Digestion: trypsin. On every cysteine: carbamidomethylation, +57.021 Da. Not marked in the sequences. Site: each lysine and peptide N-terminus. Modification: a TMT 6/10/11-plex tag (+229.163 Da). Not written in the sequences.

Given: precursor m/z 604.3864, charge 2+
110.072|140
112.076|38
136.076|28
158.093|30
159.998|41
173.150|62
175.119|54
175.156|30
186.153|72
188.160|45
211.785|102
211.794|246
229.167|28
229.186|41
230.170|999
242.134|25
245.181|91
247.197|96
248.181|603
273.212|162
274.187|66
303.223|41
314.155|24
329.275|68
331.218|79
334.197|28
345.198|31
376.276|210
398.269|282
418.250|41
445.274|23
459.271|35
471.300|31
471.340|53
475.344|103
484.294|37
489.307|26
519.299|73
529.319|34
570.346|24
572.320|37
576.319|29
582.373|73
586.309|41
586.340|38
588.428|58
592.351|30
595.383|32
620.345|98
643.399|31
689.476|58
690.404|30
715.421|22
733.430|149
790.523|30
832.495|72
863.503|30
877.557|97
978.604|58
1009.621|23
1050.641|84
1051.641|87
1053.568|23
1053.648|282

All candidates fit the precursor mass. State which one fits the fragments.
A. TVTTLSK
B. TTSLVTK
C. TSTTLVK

The answer is TSTTLVK, option C. Matched b and y ions by option: 4 for A, 6 for B and 12 for C.

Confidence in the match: high
Annotated peaks:
230.17,whole tag
376.28,y1
733.43,b5
475.34,y2
620.35,b4
877.56,y6
331.22,b1
519.30,b3
832.50,b6
588.43,y3
689.48,y4
418.25,b2
303.22,a1
595.38,parent-H2O++
790.52,y5
592.35,a4
715.42,b5-H2O